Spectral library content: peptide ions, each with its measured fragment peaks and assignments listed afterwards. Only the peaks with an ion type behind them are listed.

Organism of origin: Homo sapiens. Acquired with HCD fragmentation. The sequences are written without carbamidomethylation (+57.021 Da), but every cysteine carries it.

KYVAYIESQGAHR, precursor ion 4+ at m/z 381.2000
110.072	78	imm H
136.076	100	imm Y
175.120	86	y1
312.180	31	y2
328.168	19	y6(2+)
334.178	7	internal YVA
373.224	17	b3-H2O
383.216	9	y3
383.686	42	y7-H2O(2+)
391.235	7	b3
392.689	20	y7(2+)
440.237	83	y4
462.273	42	b4
568.298	19	y5
597.343	19	a5
625.338	60	b5
655.328	36	y6
784.367	16	y7
Certainty: 90%

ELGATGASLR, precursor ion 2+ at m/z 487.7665
129.066	6	internal GA
141.066	4	internal TG-H2O
155.081	4	internal AT-H2O
158.092	2	y1-NH3
159.077	2	internal TG
173.092	22	internal AT
175.119	14	y1
201.123	4	internal SL
212.102	7	internal GAT-H2O
215.139	61	a2
225.123	31	b2-H2O
230.113	8	internal GAT
243.133	7	b2
282.144	11	b3-H2O
288.203	2	y2
293.668	2	y6-H2O(2+)
300.154	6	b3
302.674	4	y6(2+)
329.187	8	y7-H2O(2+)
353.181	5	b4-H2O
357.698	11	y8-H2O(2+)
375.235	15	y3
446.274	15	y4
454.228	9	b5-H2O
503.293	73	y5
604.340	73	y6
675.374	17	y7
732.398	100	y8
Certainty: 99%

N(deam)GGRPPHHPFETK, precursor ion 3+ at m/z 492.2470
110.072	72	imm H
129.103	18	y1-H2O
130.087	9	y1-NH3
147.113	12	y1
217.135	13	internal PF-CO
230.151	6	y2-H2O
235.121	6	internal PH
245.130	15	internal PF
248.161	38	y2
271.153	3	internal GGR
290.647	3	b6(2+)
311.167	12	y5(2+)
370.693	5	y6-H2O(2+)
374.172	22	internal PFE
377.205	5	y3
379.697	24	y6(2+)
386.180	13	b4
427.706	29	b8(2+)
453.904	13	y12(3+)
475.221	8	internal PFET
486.243	6	precursor-H2O(3+)
486.575	10	precursor-NH3(3+)
511.232	4	internal HPFE
524.273	9	y4
545.279	4	y9(2+)
549.767	7	b10(2+)
605.778	3	b11-NH3(2+)
614.288	24	b11(2+)
621.327	88	y5
651.842	5	y11(2+)
655.809	7	b12-H2O(2+)
680.353	5	y12(2+)
689.350	11	a7
699.331	3	b7-H2O
700.319	7	b7-NH3
717.345	100	b7
740.376	7	y6-H2O
758.384	6	y6
826.409	3	a8
854.404	25	b8
Certainty: 99%